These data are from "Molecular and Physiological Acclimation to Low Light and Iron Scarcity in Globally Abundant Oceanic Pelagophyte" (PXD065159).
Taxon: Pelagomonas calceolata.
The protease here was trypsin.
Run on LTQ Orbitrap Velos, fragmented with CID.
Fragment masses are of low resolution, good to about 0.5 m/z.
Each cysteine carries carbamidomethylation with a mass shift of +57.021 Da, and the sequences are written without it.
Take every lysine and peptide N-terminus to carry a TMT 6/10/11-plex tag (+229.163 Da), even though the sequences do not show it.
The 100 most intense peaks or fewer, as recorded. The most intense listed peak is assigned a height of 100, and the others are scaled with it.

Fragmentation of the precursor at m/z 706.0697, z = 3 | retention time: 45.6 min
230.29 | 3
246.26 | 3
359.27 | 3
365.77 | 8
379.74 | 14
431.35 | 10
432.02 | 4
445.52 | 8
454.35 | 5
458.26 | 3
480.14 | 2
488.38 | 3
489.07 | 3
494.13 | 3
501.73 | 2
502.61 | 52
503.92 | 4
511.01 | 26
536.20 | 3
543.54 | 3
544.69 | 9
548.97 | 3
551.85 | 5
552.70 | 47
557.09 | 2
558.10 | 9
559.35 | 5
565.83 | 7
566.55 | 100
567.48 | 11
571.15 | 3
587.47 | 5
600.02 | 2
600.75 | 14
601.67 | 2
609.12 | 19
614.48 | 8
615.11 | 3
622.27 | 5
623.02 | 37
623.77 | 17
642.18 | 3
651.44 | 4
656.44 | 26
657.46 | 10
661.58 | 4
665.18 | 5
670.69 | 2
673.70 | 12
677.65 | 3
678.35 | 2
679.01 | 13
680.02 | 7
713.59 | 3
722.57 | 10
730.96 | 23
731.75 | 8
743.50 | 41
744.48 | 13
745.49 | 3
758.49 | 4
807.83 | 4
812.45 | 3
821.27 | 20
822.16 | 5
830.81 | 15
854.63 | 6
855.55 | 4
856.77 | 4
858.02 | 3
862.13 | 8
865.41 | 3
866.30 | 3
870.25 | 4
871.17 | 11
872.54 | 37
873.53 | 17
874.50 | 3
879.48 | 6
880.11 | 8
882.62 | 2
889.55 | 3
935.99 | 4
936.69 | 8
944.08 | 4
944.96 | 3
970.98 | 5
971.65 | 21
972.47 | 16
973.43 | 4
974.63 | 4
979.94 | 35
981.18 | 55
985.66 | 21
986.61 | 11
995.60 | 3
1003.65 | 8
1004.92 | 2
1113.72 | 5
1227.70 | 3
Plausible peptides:
1. KGNMNQLESPTVIAR (confidence 0.99)
PTMs: only the fixed ones
Calculated monoisotopic mass: 2115.1876 Da
Precursor mass error: -0.2 ppm
Bond coverage: 12 of 14
Precursor neutral mass: 2115.187 Da
Peaks accounted for: y2+ at 246.26; y3+ at 359.27; y4+ at 458.26; y6+ at 656.44; y7+ at 743.50; y8+ at 872.54; y9+ at 985.66; b1+ at 587.47; b3+ at 758.49; b3++ at 379.74; b4+ at 889.55; b5+ at 1003.65; b5++ at 502.61; b6++ at 566.55; b7++ at 623.02; b9++ at 730.96; b14++ at 971.65; b11-H2O++ at 821.27; y6+ iso1 at 657.46; y7+ iso1 at 744.48; y8+ iso1 at 873.53